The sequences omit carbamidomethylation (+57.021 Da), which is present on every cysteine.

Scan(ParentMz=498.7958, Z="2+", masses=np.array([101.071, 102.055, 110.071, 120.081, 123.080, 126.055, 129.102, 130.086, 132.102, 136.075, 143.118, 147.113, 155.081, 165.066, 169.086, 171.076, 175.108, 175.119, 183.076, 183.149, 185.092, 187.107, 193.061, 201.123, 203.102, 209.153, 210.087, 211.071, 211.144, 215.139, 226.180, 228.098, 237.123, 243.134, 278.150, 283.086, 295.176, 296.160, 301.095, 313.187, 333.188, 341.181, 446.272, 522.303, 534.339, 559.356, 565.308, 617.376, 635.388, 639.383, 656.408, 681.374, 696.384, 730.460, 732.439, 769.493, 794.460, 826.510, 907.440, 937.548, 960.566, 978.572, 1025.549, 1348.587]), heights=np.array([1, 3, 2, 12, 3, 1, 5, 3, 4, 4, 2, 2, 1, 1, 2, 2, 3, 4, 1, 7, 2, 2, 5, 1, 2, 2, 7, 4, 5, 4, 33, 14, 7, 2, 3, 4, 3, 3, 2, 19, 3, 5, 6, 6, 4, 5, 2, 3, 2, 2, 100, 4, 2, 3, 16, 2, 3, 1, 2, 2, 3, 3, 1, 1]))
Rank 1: [Acetyl]-QGIPLITGR
Match confidence: 0.90
PTMs: acetylation on the N-terminus
Theoretical neutral mass: 995.5764 Da
Precursor error: +0.7 ppm
Intensity explained: 52%
Backbone bonds with an ion: 7 of 8
Protein: Cytochrome b559 subunit alpha (psbE, Q3C1L3)
Precursor neutral mass: 995.577 Da
Ions assigned: y6 (656.408), a3 (313.187), b2 (228.098), b2-H2O (210.087), internal-IP-CO (183.149), y4 (446.272), internal-IP (211.144), b3 (341.181), y5 (559.356), y1 (175.119), internal-IT (215.139), b2-NH3 (211.071), y3 (333.188), y7 (769.493), b1 (171.076), y6-NH3 (639.383), immonium Q (101.071), y8 (826.510)

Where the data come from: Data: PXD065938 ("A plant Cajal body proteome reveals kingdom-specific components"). Origin (species): Nicotiana benthamiana. Sample conditions: material: leaf nuclear fractions and isolated Cajal bodies; extract: fluorescence-activated sorted nuclei and particles, crosslink reversed; method: label-free, Orbitrap Exploris 480, top20 HCD; pooled peak list. The proteins underwent trypsin digestion. Fragment m/z values are singly charged equivalents where a charge could be assigned, and as recorded otherwise.